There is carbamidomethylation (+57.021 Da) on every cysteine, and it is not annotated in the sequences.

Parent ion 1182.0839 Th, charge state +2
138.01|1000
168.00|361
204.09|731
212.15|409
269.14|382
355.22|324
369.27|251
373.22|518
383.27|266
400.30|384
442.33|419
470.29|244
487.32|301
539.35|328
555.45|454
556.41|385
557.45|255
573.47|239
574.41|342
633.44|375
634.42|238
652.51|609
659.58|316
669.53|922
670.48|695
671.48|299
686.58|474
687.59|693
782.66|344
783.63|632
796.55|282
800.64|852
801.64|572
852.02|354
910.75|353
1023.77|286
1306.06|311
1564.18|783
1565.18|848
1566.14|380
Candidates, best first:
* NPGMSSLLPSGAEVLNYSEAAQK (high, 99%)
Calculated monoisotopic mass: 2362.1475 Da
Intensity explained: 51%
Order not fixed by the main ion series: N1-P2, P9-V14, S18-K23
Peak annotations: 633.44 [y6]; 796.55 [y7]; 910.75 [y8]; 1023.77 [y9]; 1564.18 [y15]; 212.15 [b2]; 269.14 [b3]; 400.30 [b4]; 487.32 [b5]; 574.41 [b6]; 687.59 [b7]; 800.64 [b8]; 383.27 [b4-NH3]; 470.29 [b5-NH3]; 669.53 [b7-H2O]; 783.63 [b8-NH3]; 782.66 [y15++ or b8-H2O]; 801.64 [b8 isotope]; 1565.18 [y15 isotope]

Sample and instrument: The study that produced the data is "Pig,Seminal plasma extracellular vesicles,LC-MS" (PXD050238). Species sampled: Sus scrofa domesticus. The sample: strain: Yorkshire; material: seminal plasma extracellular vesicles; extract: ultracentrifugation-isolated vesicles, urea lysis, FASP trypsin digest. Protein digestion was performed with trypsin. MS2 spectra: HCD, acquired on Orbitrap Fusion. Fragments were measured at unit resolution, so match them within 0.5 m/z.